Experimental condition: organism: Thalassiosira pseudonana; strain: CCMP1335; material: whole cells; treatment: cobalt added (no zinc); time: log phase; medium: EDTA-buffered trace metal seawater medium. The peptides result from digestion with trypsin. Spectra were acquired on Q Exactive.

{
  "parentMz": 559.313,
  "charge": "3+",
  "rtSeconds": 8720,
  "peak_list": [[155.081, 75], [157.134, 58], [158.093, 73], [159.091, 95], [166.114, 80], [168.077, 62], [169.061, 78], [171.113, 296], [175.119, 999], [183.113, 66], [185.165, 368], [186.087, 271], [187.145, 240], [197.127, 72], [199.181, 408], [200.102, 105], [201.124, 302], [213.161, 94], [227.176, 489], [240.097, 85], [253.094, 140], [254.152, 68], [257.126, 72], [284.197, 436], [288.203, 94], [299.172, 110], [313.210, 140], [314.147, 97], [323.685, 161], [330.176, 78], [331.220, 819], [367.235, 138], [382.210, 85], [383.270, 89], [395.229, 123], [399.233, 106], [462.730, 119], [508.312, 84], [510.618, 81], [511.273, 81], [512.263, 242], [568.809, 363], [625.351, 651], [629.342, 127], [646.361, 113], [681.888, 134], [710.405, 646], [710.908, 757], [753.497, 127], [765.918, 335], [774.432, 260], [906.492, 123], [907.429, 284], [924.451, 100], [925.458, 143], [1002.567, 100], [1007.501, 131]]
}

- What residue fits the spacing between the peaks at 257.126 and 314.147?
  Taking the difference yields 57.021, in agreement with glycine (G), residue mass 57.021.

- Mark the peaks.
  y1 at 175.119 | y2 at 331.220 | y2++ at 166.114 | y5 at 646.361 | y5++ at 323.685 | y7 at 924.451 | y7++ at 462.730 | y8++ at 512.263 | y9++ at 568.809 | y10++ at 625.351 | y11++ at 681.888 | y12++ at 710.405 | y13++ at 774.432 | b3 at 257.126 | b4 at 314.147 | y1-NH3 at 158.093 | y2-H2O at 313.210 | y5-NH3 at 629.342 | y7-NH3 at 907.429 | y13-NH3++ at 765.918 | b3-NH3 at 240.097 | int. GI at 171.113 | int. VT-H2O at 183.113 | int. LV-CO at 185.165 | int. QG at 186.087 | int. IL-CO at 199.181 | int. AQ at 200.102 | int. VT at 201.124 | int. LV at 213.161 | int. IL at 227.176 | int. GIL at 284.197 | int. QGI at 299.172 | y12++ M+1 at 710.908

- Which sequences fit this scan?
  GAQGILLVYDVTDRR
Confidence in the match: probable, 90%

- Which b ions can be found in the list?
  b3 and b4.

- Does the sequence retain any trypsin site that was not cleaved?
  Total missed: 1 (after R14).

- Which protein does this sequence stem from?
  Ras-related protein Rab-1 (Sec4, B7G9L9, Phaeodactylum tricornutum), residues 85 to 99; it is shared, with other genes numbering 1.

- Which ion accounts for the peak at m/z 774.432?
  That peak, m/z 774.432, is y13++: the last 13 residues (QGILLVYDVTDRR), charge 2+.